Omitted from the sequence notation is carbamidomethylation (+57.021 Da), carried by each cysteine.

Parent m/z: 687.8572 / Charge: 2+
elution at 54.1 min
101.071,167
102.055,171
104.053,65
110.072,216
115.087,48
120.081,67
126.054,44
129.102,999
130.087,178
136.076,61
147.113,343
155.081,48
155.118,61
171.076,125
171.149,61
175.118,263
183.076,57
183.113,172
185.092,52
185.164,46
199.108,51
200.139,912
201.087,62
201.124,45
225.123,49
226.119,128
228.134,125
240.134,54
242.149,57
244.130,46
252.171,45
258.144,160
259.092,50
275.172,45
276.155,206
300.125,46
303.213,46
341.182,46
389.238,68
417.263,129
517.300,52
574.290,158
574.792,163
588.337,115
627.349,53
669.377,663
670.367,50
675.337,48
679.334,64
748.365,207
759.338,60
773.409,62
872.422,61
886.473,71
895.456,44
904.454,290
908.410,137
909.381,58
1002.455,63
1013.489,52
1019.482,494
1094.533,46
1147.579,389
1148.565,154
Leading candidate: NIKDGVCAQIEK
Probability: 99%
Next best: none
Chemical formula: C57H99N17O20S
Error: +1.9 ppm
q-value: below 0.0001
Species: Mus musculus
Explained peaks: 101.071 immonium Q | 102.055 immonium E | 129.102 y1-H2O | 130.087 y1-NH3 | 147.113 y1 | 200.139 a2 | 228.134 b2 | 242.149 QI internal | 244.130 KD internal | 258.144 y2-H2O | 276.155 y2 | 389.238 y3 | 517.300 y4 | 574.290 y10++ | 574.792 y10++ isotope | 588.337 y5 | 627.349 b6 | 679.334 prec-NH3++ | 748.365 y6 | 904.454 y8 | 1002.455 y9-NH3 | 1019.482 y9 | 1147.579 y10

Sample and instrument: This one is from Mus musculus. Experimental condition: material: whole brain lysate immunoprecipitate; treatment: anti-Gαo IP, GTPγS; dose: 100 µM nucleotide; extract: gel plug in-gel tryptic digest. The digest was prepared with trypsin. Data acquired on Q Exactive Plus.